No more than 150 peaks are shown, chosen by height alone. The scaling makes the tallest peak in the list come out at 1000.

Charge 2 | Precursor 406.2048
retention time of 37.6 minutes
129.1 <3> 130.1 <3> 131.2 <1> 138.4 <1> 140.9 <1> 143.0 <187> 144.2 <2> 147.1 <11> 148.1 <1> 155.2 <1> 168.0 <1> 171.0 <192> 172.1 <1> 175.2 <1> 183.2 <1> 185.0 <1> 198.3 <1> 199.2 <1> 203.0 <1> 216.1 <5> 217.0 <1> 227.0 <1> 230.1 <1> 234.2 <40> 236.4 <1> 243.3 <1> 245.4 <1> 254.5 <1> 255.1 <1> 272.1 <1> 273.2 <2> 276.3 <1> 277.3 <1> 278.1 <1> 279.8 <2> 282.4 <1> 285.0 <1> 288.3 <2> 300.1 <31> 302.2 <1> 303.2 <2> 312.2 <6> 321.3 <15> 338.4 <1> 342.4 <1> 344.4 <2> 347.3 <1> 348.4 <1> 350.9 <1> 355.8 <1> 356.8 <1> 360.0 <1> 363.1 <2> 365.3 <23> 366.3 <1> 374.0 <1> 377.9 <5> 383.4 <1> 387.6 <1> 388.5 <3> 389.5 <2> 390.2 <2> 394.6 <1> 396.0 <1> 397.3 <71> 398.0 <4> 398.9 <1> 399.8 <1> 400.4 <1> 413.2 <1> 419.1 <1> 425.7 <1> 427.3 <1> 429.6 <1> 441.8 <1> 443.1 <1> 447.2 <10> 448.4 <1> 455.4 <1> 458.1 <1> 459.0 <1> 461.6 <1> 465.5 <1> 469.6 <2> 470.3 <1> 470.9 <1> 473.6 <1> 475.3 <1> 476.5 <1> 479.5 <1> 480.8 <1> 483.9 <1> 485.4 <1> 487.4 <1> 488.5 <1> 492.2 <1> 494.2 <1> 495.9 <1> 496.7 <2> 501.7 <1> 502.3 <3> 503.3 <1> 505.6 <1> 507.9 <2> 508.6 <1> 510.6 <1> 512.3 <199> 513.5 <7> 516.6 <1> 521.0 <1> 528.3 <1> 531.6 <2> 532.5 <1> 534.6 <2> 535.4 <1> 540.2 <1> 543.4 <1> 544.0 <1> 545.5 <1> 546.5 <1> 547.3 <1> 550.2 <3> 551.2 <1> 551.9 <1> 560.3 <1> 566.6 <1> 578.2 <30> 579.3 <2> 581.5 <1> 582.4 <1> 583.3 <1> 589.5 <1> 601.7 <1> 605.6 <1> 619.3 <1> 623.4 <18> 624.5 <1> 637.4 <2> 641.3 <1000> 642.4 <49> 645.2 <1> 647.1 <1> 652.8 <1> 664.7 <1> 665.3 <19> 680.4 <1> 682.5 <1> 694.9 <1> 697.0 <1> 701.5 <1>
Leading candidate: GIEFMSK (0.99)
PTMs: none
Elemental formula: C36H58N8O11S
Mass error: +0.6 ppm
Explained intensity: 90%
Bond coverage: 4 of 6
Measured neutral mass: 810.395 Da
Stretches of unproven order: G1-I2, S6-K7
Annotation:
- y2, 234.2
- y3, 365.3
- y4, 512.3
- y5, 641.3
- b2, 171.0
- b3, 300.1
- b5, 578.2
- a2, 143.0
- precursor-18(2+), 397.3
- y3+i, 366.3
- y4+i, 513.5
- b5+i, 579.3
- y5+i, 642.4

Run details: organism=Magallana gigas. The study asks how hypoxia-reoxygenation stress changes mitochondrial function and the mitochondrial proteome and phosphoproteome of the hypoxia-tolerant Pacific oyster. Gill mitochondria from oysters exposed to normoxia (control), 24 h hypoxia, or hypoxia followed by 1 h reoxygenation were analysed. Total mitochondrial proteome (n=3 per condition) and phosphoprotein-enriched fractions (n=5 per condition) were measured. The sample: material: gill mitochondria. Proteolysis was carried out with trypsin. Peptide fragmentation: CID. Low-resolution MS/MS; allow 0.5 m/z on fragment masses.